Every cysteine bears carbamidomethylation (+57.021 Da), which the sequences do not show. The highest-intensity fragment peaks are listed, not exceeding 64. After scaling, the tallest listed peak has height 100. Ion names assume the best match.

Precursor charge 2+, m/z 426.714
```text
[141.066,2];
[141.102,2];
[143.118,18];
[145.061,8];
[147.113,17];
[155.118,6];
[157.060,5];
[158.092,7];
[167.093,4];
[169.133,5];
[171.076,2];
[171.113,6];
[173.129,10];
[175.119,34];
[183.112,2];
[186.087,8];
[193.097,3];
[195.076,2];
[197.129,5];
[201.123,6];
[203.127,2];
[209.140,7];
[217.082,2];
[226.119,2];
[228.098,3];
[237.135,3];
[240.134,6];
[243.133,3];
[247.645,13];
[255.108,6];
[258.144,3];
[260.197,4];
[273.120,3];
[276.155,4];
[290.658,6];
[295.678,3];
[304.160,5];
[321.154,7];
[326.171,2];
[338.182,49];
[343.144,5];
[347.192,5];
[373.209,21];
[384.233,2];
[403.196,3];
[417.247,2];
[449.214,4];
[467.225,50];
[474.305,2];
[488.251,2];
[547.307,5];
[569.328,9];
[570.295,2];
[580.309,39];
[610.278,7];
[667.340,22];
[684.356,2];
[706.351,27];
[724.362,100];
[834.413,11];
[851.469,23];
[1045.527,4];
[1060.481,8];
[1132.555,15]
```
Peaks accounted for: 175.119 -> y1, 338.182 -> y2, 467.225 -> y3, 580.309 -> y4, 290.658 -> y4^2+, 667.340 -> y5, 724.362 -> y6, 186.087 -> b3, 273.120 -> b4, 321.154 -> y2-NH3, 449.214 -> y3-H2O, 706.351 -> y6-H2O, 255.108 -> b4-H2O, 158.092 -> a3, 145.061 -> int GS, 173.129 -> int SI-CO, 183.112 -> int SI-H2O, 201.123 -> int SI, 240.134 -> int GSI-H2O, 243.133 -> int IE, 258.144 -> int GSI
Ranking:
* GAGSIEYR (very high, 99%)
Chemical formula: C36H57N11O13
Matched intensity: 61%
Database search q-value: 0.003
Source protein: rRNA 2'-O-methyltransferase fibrillarin (fib-1, Q22053)
Residues: 159-166
Protein's organism: Caenorhabditis elegans
Stretches of unproven order: G1-A2

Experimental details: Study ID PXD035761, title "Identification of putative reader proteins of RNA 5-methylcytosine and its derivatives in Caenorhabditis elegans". The sample originates from Caenorhabditis elegans. Proteins were subjected to digestion with trypsin. The instrument in this experiment was Q Exactive. Where isotope peaks gave a fragment's charge, it was converted to its singly charged m/z.